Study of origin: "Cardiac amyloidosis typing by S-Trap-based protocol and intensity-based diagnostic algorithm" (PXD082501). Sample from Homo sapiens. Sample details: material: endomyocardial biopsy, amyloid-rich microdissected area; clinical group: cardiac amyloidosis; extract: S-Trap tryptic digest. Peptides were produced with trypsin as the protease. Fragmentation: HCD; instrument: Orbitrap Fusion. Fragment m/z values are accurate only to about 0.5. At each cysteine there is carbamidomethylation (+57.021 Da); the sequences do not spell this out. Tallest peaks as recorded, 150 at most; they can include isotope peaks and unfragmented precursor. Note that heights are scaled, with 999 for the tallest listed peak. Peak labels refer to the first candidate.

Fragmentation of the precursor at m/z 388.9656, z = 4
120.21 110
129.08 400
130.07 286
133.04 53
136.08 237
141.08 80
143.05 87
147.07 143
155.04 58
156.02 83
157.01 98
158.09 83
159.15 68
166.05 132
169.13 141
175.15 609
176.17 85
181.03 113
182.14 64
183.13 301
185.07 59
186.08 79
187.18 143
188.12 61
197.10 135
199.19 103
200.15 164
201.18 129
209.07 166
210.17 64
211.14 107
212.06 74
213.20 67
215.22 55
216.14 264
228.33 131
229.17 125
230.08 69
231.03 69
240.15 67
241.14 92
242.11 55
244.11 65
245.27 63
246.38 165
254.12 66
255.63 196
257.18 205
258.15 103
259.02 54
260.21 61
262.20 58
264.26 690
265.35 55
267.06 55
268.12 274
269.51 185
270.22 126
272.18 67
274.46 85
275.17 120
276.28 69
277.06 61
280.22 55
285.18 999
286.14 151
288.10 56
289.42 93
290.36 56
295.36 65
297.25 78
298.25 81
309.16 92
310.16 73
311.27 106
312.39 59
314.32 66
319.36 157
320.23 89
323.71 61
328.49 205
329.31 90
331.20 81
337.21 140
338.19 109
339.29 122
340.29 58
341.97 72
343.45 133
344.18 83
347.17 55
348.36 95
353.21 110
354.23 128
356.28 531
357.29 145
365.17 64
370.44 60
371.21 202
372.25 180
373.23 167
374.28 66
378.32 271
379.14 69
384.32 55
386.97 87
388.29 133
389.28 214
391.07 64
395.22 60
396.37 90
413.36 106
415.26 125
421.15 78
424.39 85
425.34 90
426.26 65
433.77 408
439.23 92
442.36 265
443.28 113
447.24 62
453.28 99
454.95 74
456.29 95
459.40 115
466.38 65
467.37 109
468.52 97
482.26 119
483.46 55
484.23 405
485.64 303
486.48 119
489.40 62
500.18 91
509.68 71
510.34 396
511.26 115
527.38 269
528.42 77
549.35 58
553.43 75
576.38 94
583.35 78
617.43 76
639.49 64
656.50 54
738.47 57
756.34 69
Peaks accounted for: b2 at 285.18, y4^2 at 264.26, y1 at 175.15, b3 at 356.28, b4 at 484.23, y4-17 at 510.34, y8^2 at 485.64, y6^2 at 378.32, y4 at 527.38, y7^2 at 442.36, a2 at 257.18, b3 M+1 at 357.29, y4-17 M+1 at 511.26, y2 at 331.20, b5 at 583.35, y4 M+1 at 528.42, y5 at 656.50
Best hit: FHAQVSQVEPVRR 99%
Modified residues: none
Formula: C68H109N23O19
Monoisotopic mass: 1551.8270 Da
Precursor mass error: +4.0 ppm
Bond coverage: 10 of 12
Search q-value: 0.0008
Protein: Protein-cysteine N-palmitoyltransferase HHAT-like protein (HHATL, Q9HCP6)
Residues: 228-240
Neutral mass: 1551.833 Da
Order taken from the database: F1-H2, P10-V11